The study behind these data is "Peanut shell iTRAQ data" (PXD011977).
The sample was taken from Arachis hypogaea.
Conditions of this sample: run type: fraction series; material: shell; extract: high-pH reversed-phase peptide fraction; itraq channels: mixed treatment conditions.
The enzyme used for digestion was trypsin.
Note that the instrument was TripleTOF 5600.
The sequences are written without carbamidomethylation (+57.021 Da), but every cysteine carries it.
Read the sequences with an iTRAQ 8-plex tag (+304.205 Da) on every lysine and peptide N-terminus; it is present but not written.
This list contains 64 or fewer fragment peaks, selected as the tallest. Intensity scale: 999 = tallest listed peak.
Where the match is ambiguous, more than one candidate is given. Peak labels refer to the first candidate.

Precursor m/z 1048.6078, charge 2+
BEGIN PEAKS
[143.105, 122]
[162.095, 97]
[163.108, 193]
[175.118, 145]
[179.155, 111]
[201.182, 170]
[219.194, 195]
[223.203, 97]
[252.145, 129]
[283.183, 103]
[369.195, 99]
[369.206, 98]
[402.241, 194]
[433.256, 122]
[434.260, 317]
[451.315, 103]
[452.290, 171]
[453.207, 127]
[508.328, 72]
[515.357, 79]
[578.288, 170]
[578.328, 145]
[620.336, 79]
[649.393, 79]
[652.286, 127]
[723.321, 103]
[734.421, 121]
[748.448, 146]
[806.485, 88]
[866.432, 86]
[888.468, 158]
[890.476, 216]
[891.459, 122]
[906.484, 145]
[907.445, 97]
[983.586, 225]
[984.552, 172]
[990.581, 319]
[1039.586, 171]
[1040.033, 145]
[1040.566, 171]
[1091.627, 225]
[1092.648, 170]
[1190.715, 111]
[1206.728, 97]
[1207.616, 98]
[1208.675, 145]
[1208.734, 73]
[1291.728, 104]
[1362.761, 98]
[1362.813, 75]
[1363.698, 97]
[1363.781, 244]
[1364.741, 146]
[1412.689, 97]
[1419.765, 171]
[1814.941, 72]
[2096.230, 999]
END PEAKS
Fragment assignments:
175.118: y1
402.241: y3
990.581: y8
1091.627: y9
1190.715: y10
1291.728: y11
1362.761: y12
434.260: b1
906.484: b7
748.448: y6-NH3
888.468: b7-H2O
1039.586: prec-H2O^2+
Leading candidate: EGSVGATVTPQHLILNR
How sure: high, 99%
Formula: C84[13C]7H154N27[15N]O28
Error: +15.2 ppm
Bonds covered: 8 of 16
Observed mass: 2095.201 Da